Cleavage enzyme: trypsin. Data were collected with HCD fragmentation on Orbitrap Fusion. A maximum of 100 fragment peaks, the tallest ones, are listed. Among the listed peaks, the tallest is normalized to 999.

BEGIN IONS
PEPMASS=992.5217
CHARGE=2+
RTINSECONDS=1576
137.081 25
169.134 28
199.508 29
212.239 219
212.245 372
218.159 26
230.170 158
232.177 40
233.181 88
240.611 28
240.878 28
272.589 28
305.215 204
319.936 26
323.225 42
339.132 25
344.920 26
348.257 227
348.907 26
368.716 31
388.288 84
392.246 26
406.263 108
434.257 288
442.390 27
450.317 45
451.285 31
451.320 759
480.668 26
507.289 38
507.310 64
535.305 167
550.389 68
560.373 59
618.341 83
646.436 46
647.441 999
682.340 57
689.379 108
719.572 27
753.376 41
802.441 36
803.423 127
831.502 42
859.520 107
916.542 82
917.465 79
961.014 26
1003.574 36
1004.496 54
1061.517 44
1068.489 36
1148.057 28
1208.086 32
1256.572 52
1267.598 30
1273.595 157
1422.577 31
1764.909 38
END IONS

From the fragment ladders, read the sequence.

For precursor m/z 992.5217 and charge 2+: neutral mass 1983.029 Da.

y ladder from the C-terminus, baseline water + proton = 19.018:
y1 451.320: +432.302 = K(+304.21)
y2 550.389: +99.069 = V
y3 647.441: +97.052 = P
y5 859.520: +212.079 = possibly D + P
y6 916.542: +57.022 = G
y7 1003.574: +87.032 = S
End of the y ladder to MH+: 980.46 = a gap of unknown composition

b ladder (N-terminus first), start = proton (1.007):
b1 434.257: +433.250 = E with the terminal +304.21
b2 535.305: +101.048 = T
b3 682.340: +147.035 = M(+15.99)
b4 753.376: +71.036 = A
b? 1068.489: +315.113 = possibly E + W

From b 753.376, y 1003.574 and the neutral mass: 228.09 = possibly D + L/I, or E + V, or M + P, or N + N

Reading, N- to C-terminus: (tmtpro)-ETM(ox)A[228.09]SG[212.079]PVK(tmtpro) (unresolved stretches are given as masses).

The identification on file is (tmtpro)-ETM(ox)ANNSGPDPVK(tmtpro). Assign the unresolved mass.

Gap 228.09 -> NN (228.086)
Gap 212.079 -> PD (212.080)
The peptide's calculated mass is 1983.023 Da.

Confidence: confident
Labelled peaks:
- y1 +K(tmtpro), 451.32
- y2 +V, 550.39
- y3 +P, 647.44
- y5 +PD, 859.52
- y6 +G, 916.54
- y7 +S, 1003.57
- b1 +(tmtpro)-E, 434.26
- b2 +T, 535.31
- b3 +M(ox), 682.34
- b4 +A, 753.38
- b7 +NNS, 1068.49
- b3-CH4SO, 618.34
- b4-CH4SO, 689.38
- b5-CH4SO, 803.42
- b6-CH4SO, 917.47
- b7-CH4SO, 1004.50
- b8-CH4SO, 1061.52
- b10-CH4SO, 1273.60
- a1, 406.26
- a2, 507.31
- cleaved tag, 305.22